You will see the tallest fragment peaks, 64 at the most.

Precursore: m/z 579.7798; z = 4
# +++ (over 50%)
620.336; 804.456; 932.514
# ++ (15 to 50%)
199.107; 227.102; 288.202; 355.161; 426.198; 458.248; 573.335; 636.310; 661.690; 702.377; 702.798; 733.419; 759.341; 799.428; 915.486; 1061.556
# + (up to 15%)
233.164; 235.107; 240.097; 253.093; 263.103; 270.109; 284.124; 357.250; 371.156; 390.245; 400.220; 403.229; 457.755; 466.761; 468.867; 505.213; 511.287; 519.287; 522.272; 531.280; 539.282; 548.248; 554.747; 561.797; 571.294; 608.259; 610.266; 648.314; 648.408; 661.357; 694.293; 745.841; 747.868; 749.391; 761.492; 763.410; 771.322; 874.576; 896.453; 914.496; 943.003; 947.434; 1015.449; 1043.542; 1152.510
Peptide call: DAFHHYIMHHDLPEGLDIR (0.99)
Modifications: none
Elemental formula: C104H150N30O29S
Precursor error: -0.2 ppm
Bond coverage: 10 of 18
Source protein: Fumarate hydratase class I (fumA, Q8KE57)
Residues: 342-360
Organism: Chlorobaculum tepidum
Observed mass: 2315.090 Da
Marked peaks: 288.202: y2; 702.798: b11 2+; 573.335: y5; 702.377: y6; 799.428: y7; 759.341: b12 2+; 403.229: y3; 468.867: b11 3+; 1015.449: b8; 284.124: internal PEG; 608.259: b5; 771.322: b6; 1152.510: b9; 400.220: y7 2+
Likely co-fragmented peptide: AVYPGTDWHPAM[Oxidation]VLIYKPLK (4+, m/z 579.56): 357.250: y3; 648.408: y5; 761.492: y6; 874.576: y7

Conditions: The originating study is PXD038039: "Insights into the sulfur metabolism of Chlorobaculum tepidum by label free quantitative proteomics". The sample comes from Chlorobaculum tepidum TLS. The digesting enzyme was trypsin. Fragmentation by HCD.